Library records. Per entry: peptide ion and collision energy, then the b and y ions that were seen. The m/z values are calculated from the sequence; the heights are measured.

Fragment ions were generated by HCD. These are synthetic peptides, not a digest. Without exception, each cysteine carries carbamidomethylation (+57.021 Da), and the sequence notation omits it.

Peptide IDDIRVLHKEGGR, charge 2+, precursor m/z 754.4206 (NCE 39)
<peaks>
175.119:110 y1
229.118:40 b2
232.140:10 y2
289.162:210 y3
342.183:30 y6++
344.145:140 b3
398.725:10 y7++
418.204:50 y4
448.259:20 y8++
526.310:40 y9++
545.822:20 b9++
546.299:100 y5
582.852:1000 y10++
610.343:40 b10++
613.330:60 b5
640.365:220 y11++
667.365:10 b12++
683.358:130 y6
697.879:10 y12++
712.399:20 b6
796.442:130 y7
825.483:40 b7
895.511:130 y8
962.542:40 b8
1090.637:20 b9
1219.679:20 b10
</peaks>

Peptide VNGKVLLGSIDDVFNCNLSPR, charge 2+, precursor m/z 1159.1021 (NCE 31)
<peaks>
175.119:50 y1
214.119:120 b2
271.140:90 b3
272.172:170 y2
359.204:160 y3
399.235:210 b4
472.288:60 y4
498.303:640 b5
586.331:60 y5
611.388:430 b6
724.472:300 b7
746.361:70 y6
781.493:50 b8
860.404:150 y7
868.525:40 b9
1007.473:210 y8
1024.036:40 y18++
1052.546:50 y19++
1096.636:30 b11
1106.541:320 y9
1109.568:30 y20++
1211.663:40 b12
1221.568:290 y10
1310.731:20 b13
1336.595:310 y11
1449.679:160 y12
1457.800:10 b14
1536.711:220 y13
1593.733:1000 y14
1706.817:470 y15
1819.901:380 y16
1918.969:140 y17
</peaks>

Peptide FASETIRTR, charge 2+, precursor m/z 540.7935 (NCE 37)
<peaks>
175.119:1000 y1
219.113:935 b2
273.180:49 y4++
276.167:246 y2
306.145:213 b3
323.703:541 y5++
388.225:82 y6++
431.741:574 y7++
467.259:754 y8++
545.352:98 y4
646.399:213 y5
775.442:148 y6
805.420:164 b7
862.474:606 y7
906.468:131 b8
933.511:246 y8
</peaks>

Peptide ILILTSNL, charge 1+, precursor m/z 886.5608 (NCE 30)
<peaks>
227.175:1000 b2
246.145:140 y2
333.177:90 y3
340.259:960 b3
434.225:130 y4
453.344:140 b4
547.309:80 y5
554.391:100 b5
755.466:40 b7
</peaks>

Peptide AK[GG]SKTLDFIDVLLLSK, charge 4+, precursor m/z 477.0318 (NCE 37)
<peaks>
147.113:270 y1
230.660:40 y4++
234.145:1000 y2
347.229:710 y3
429.738:60 b7++
460.313:870 y4
503.272:170 b8++
529.309:80 b4
559.814:40 b9++
573.397:440 y5
617.327:110 b10++
630.357:70 b5
672.465:120 y6
743.441:120 b6
787.492:220 y7
858.468:410 b7
1005.536:350 b8
1233.647:170 b10
</peaks>

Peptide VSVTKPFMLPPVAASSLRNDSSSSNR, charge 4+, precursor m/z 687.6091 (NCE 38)
<peaks>
175.119:260 y1
187.108:130 b2
289.162:30 y2
387.224:40 b4
463.226:30 y4
549.940:50 y16+++
550.258:110 y5
568.276:20 y10++
582.291:240 y17+++
611.792:30 y11++
612.372:20 b6
637.290:300 y6
655.308:110 y12++
690.827:200 y13++
704.382:30 b20+++
726.345:720 y14++
752.317:30 y7
759.440:60 b7
775.880:360 y15++
791.414:30 b23+++
821.420:20 y23+++
824.406:1000 y16++
866.360:50 y8
872.932:540 y17++
890.480:120 b8
929.474:40 y18++
1003.565:120 b9
1117.055:40 y21++
</peaks>

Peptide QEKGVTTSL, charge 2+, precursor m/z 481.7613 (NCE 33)
<peaks>
132.102:680 y1
219.134:1000 y2
258.108:60 b2
320.182:60 y3
372.698:10 b7++
416.214:20 b8++
421.229:20 y4
443.225:50 b4
542.293:90 b5
643.341:60 b6
705.414:60 y7
744.389:50 b7
831.421:40 b8
834.457:20 y8
</peaks>

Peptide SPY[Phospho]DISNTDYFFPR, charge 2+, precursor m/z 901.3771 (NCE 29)
<peaks>
175.119:190 y1
185.092:90 b2
272.172:470 y2
419.240:300 y3
543.149:770 b4
566.309:210 y4
656.233:400 b5
729.372:280 y5
743.265:70 b6
844.399:160 y6
857.861:270 y13++
945.446:210 y7
1059.489:290 y8
1146.521:1000 y9
1259.605:170 y10
1374.632:180 y11
1617.662:50 y12
</peaks>